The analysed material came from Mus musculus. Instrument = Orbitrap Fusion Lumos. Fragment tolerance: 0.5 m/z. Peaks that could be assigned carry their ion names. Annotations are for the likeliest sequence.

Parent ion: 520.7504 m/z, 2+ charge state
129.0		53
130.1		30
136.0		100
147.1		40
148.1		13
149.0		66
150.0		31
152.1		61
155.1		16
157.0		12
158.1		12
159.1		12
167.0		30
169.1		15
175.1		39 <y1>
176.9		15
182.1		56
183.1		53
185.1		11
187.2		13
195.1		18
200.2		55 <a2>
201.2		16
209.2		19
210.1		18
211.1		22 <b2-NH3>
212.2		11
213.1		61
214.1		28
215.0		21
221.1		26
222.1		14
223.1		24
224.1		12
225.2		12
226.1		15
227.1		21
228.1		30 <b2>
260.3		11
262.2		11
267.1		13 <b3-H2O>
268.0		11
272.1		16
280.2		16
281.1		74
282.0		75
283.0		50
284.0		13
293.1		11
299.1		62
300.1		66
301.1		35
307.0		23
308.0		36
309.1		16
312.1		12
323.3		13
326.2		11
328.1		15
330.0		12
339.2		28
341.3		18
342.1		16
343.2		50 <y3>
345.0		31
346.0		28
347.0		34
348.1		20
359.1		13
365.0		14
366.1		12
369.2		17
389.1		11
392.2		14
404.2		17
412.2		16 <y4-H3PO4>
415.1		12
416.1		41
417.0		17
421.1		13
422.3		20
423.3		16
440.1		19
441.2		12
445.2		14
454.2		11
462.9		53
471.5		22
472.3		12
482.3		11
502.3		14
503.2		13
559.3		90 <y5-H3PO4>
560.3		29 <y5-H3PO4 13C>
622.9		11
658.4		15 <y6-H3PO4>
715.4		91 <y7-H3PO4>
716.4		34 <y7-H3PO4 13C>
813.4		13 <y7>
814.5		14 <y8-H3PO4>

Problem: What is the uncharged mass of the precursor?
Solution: Subtract 1.00728 from the m/z and multiply the result by 2: 1039.486 Da.

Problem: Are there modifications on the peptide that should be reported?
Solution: Yes, specifically phosphorylation on S6.

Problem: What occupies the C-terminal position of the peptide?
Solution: Arginine [R].

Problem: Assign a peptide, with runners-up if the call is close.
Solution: QVGVFS[Phospho]PAR
Probability: 99%